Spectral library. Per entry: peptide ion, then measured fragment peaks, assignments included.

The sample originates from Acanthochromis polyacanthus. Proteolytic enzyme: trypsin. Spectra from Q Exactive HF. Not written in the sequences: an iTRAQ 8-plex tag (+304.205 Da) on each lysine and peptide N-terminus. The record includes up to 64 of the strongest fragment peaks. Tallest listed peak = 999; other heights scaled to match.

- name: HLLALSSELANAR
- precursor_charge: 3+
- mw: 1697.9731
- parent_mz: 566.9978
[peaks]
1144.63 : 79 [y11]
1031.54 : 239 [y10]
961.51 : 67
960.52 : 210 [y9]
847.43 : 495 [y8]
760.39 : 218 [y7]
739.47 : 108 [b4]
673.36 : 145 [y6]
668.44 : 74 [b3]
555.36 : 260 [b2]
544.32 : 291 [y5]
527.36 : 33 [a2]
519.34 : 60
451.32 : 169
442.27 : 999 [b1]
441.27 : 69
431.24 : 223 [y4]
418.29 : 63
414.27 : 155 [a1]
406.26 : 60
388.25 : 68
370.24 : 35 [b4++]
362.23 : 30
360.20 : 78 [y3]
343.17 : 36 [y3-NH3]
334.72 : 96 [b3++]
320.73 : 30
305.21 : 205 [intact tag]
278.18 : 205 [b2++]
246.16 : 58 [y2]
227.18 : 65 [int. LL]
223.20 : 91
221.64 : 297 [b1++]
221.19 : 65
219.19 : 235
217.08 : 34 [int. SE]
205.19 : 112
203.18 : 79
201.18 : 366
199.18 : 72 [int. LL-CO]
186.09 : 34 [int. AN]
185.13 : 82 [int. LA]
175.12 : 389 [y1]
166.10 : 73
165.12 : 74
163.11 : 30
163.10 : 69
162.09 : 36
161.11 : 99
160.09 : 72
159.10 : 61
158.09 : 34 [y1-NH3]
157.13 : 110 [int. LA-CO]
149.12 : 102
147.11 : 179
145.11 : 152
143.10 : 202
141.10 : 59
141.09 : 101
139.09 : 124
136.08 : 128
112.09 : 61 [imm(R-NH3)]
110.07 : 567 [imm(H)]
102.06 : 77 [imm(E)]
ID confidence: 0.99